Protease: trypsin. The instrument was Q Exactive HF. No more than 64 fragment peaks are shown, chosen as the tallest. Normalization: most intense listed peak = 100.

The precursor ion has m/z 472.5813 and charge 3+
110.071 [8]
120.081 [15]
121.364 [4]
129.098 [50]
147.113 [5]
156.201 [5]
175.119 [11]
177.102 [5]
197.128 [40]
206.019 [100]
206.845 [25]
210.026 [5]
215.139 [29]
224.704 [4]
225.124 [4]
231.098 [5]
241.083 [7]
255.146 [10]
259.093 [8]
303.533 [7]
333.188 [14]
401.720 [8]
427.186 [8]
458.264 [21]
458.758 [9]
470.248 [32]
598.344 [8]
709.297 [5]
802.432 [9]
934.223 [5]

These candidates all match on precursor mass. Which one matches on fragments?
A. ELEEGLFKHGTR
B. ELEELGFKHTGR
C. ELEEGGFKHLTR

The answer is B, ELEELGFKHTGR.

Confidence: very high
Ions assigned: {"110.071": "imm(H)", "120.081": "imm(F)", "175.119": "y1", "215.139": "a2", "225.124": "b2-H2O", "333.188": "y3", "401.720": "y7++", "458.264": "y8++", "470.248": "y4", "598.344": "y5", "802.432": "y7"}